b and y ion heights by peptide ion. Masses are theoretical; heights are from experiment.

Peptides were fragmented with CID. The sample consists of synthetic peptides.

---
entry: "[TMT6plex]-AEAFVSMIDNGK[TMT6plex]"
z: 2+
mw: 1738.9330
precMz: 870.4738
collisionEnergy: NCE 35
productMz: [301.207,376.276,430.250,433.297,501.287,547.340,620.334,648.355,662.367,720.374,747.424,775.451,834.456,906.492,965.496,993.524,1078.580,1092.592,1193.607,1239.661,1307.650,1310.698,1364.672,1439.740]
intensity: [18,73,36,36,36,100,18,73,36,18,64,45,73,27,27,82,36,45,91,36,18,27,27,27]
ann: ["b1","y1","b2","y2","b3","y3","y9(2+)","b4","y4","y11(2+)","b5","y5","b6","y6","b7","y7","b8","y8","b9","y9","b10","y10","b11","y11"]

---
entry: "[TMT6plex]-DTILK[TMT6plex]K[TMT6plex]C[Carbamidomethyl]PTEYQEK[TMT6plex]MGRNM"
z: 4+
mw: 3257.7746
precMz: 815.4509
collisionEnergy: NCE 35
productMz: [345.197,446.245,477.224,483.265,515.339,516.325,559.329,608.264,625.372,672.413,679.727,693.968,722.413,744.044,765.427,773.983,856.919,863.130,873.034,884.513,900.825,928.193,936.934,937.555,938.520,947.200,965.522,972.202,999.234,1019.087,1029.671,1037.248,1083.116,1094.565,1115.563,1147.637]
intensity: [17,3,7,13,7,3,7,7,13,7,10,67,10,13,17,17,30,17,7,10,17,17,7,60,30,13,10,67,7,3,100,43,7,3,10,20]
ann: ["b1","b2","y4","y6(2+)","b5(2+)","b7(3+)","b3","y5","b10(3+)","b4","b11(3+)","b6(2+)","b12(3+)","y14(3+)","b13(3+)","b7(2+)","y12(2+)","y15(3+)","b9(2+)","b14(3+)","y16(3+)","b15(3+)","y13(2+)","b10(2+)","y17(3+)","b16(3+)","y6","y18(3+)","b17(3+)","b11(2+)","b5","b18(3+)","b12(2+)","y7","y14(2+)","b13(2+)"]

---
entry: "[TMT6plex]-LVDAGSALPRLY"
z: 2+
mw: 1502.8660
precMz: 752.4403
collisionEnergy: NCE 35
productMz: [343.254,442.323,531.783,548.319,557.350,605.361,628.387,661.403,685.408,732.440,772.440,819.472,843.477,876.494,947.531,956.561,1062.558,1161.626]
intensity: [16,11,9,13,86,32,6,12,4,4,6,4,17,11,100,33,20,21]
ann: ["b1","b2","y10(2+)","y4","b3","b10(2+)","b4","y5","b5","y6","b6","y7","b7","y8","y9","b8","y10","y11"]

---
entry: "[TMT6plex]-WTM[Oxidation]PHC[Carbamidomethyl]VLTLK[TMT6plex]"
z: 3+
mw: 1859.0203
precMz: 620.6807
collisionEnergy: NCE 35
productMz: [245.184,376.276,416.250,449.726,481.799,489.360,517.297,529.741,550.328,579.275,590.407,598.855,635.817,664.333,672.372,686.341,703.492,722.896,742.883,802.560,898.444,962.591]
intensity: [2,44,4,29,2,38,4,71,2,100,82,45,47,20,5,29,69,2,15,31,11,22]
ann: ["y2(2+)","y1","b1","b5(2+)","y6(2+)","y2","b2","b6(2+)","y7(2+)","b7(2+)","y3","y8(2+)","b8(2+)","b3","y9(2+)","b9(2+)","y4","y10(2+)","b10(2+)","y5","b5","y6"]

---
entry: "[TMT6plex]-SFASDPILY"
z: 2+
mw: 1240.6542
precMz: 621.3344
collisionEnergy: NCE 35
productMz: [295.165,505.302,737.367,947.504,1060.588]
intensity: [27,14,23,100,18]
ann: ["y2","y4","b5","b7","b8"]

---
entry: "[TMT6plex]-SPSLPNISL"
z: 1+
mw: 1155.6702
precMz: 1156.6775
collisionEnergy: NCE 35
productMz: [414.255,501.287,543.314,614.371,656.398,711.424,825.467,840.483,938.551,1025.583]
intensity: [1,22,22,100,4,3,36,56,85,52]
ann: ["b2","b3","y5","b4","y6","b5","b6","y8","b7","b8"]

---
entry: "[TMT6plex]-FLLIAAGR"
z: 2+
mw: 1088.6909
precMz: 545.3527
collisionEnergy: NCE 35
productMz: [175.119,232.140,303.178,357.237,374.215,377.239,487.299,490.323,600.383,603.407,713.467,716.491,787.528,858.565,915.586]
intensity: [14,2,5,10,20,50,39,51,55,88,100,93,85,44,36]
ann: ["y1","y2","y3","y7(2+)","y4","b1","y5","b2","y6","b3","y7","b4","b5","b6","b7"]

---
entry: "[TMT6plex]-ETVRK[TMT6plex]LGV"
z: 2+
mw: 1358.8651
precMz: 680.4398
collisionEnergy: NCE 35
productMz: [359.213,401.279,450.813,460.260,501.337,536.848,559.329,593.390,621.900,645.450,715.430,801.551,900.619,1001.667,1185.772]
intensity: [15,2,5,7,59,32,12,71,100,32,15,7,7,20,17]
ann: ["b1","y5(2+)","y6(2+)","b2","y7(2+)","b5(2+)","b3","b6(2+)","b7(2+)","y4","b4","y5","y6","y7","b6"]

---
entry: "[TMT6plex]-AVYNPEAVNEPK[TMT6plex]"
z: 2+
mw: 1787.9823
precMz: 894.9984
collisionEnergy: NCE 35
productMz: [301.207,376.276,400.276,473.328,556.811,563.339,602.371,677.382,716.414,774.435,815.482,903.477,974.514,1015.562,1073.583,1112.615,1187.626,1226.658,1316.668,1389.721,1413.721,1488.790]
intensity: [16,10,30,100,2,36,7,99,32,4,21,15,27,7,36,97,18,28,80,29,2,11]
ann: ["b1","y1","b2","y2","y8(2+)","b3","y3","b4","y4","b5","y5","b6","b7","y7","b8","y8","b9","y9","b10","y10","b11","y11"]

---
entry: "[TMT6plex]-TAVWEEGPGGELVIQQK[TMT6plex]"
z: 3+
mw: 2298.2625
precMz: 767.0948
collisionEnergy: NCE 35
productMz: [316.700,331.218,373.242,376.276,402.255,422.776,479.318,501.323,504.334,543.840,572.350,600.861,632.393,649.388,677.898,687.403,742.420,745.477,816.445,844.545,899.980,945.488,949.515,957.629,985.033,1002.509,1099.562,1143.693,1156.584,1213.605,1342.648,1455.732,1554.800,1667.884]
intensity: [5,5,2,76,3,3,2,29,88,5,8,2,62,27,9,23,98,100,35,28,6,28,2,20,2,24,3,1,8,1,6,6,8,2]
ann: ["y3(2+)","b1","y4(2+)","y1","b2","y5(2+)","y6(2+)","b3","y2","y7(2+)","y8(2+)","y9(2+)","y3","y10(2+)","y11(2+)","b4","y12(2+)","y4","b5","y5","y14(2+)","b6","y15(2+)","y6","y16(2+)","b7","b8","y8","b9","b10","b11","b12","b13","b14"]

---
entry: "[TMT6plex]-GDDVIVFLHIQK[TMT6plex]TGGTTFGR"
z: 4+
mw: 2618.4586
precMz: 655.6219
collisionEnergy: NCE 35
productMz: [379.209,398.701,402.219,427.909,465.603,480.257,511.290,517.246,548.984,577.330,581.304,598.007,608.698,613.343,616.314,631.030,638.326,641.359,642.380,661.387,668.725,669.885,680.395,695.347,697.901,701.747,714.077,729.398,733.914,740.090,747.760,766.431,778.432,796.395,815.790,822.973,828.466,896.507,912.543,946.041,975.535,1002.583,1088.619,1153.653]
intensity: [3,2,3,2,2,6,27,14,9,20,7,19,22,39,26,18,22,84,24,5,4,12,5,9,93,6,3,34,8,6,10,100,3,16,11,38,35,38,2,16,18,4,20,3]
ann: ["y3","y8(2+)","b2","y10(3+)","y11(3+)","y4","y12(3+)","b3","y13(3+)","y9(2+)","y5","y14(3+)","b12(3+)","b9(2+)","b4","y15(3+)","y6","y10(2+)","b13(3+)","b14(3+)","y16(3+)","b10(2+)","b15(3+)","y7","y11(2+)","y17(3+)","b16(3+)","b5","b11(2+)","y18(3+)","b17(3+)","y12(2+)","y19(3+)","y8","b19(3+)","y13(2+)","b6","y14(2+)","b12(2+)","y15(2+)","b7","y16(2+)","b8","y9"]

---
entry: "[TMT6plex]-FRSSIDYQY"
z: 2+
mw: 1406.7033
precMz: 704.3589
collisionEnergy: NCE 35
productMz: [310.140,354.206,410.748,468.261,473.203,533.340,549.793,613.822,820.488,935.515,1098.578,1226.637]
intensity: [1,2,2,100,1,1,9,36,2,12,6,2]
ann: ["y2","b4(2+)","b5(2+)","b6(2+)","y3","b2","b7(2+)","b8(2+)","b5","b6","b7","b8"]

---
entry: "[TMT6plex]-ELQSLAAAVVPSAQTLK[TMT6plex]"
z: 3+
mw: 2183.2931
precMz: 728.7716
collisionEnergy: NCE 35
productMz: [359.213,376.276,472.297,487.298,489.360,536.832,586.366,590.407,600.355,621.885,657.403,687.387,692.922,718.466,749.464,789.503,792.980,800.472,857.009,871.509,876.535,913.551,942.546,973.588,1013.583,1072.656,1112.651,1171.725,1211.720]
intensity: [2,40,21,33,19,15,21,10,8,4,4,4,6,21,2,6,2,6,4,4,4,2,4,100,27,10,17,2,21]
ann: ["b1","y1","b2","y7(2+)","y2","y8(2+)","y9(2+)","y3","b3","y10(2+)","y11(2+)","b4","y12(2+)","y4","y13(2+)","y5","y14(2+)","b5","y15(2+)","b6","y6","y16(2+)","b7","y7","b8","y8","b9","y9","b10"]

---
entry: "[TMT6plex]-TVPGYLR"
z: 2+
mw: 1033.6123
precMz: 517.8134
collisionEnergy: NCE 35
productMz: [175.119,288.203,303.174,331.218,430.286,451.266,508.288,584.361,605.341,704.409,747.424,860.508]
intensity: [32,4,7,36,75,2,5,36,78,35,100,61]
ann: ["y1","y2","y5(2+)","b1","b2","y3","y4","b4","y5","y6","b5","b6"]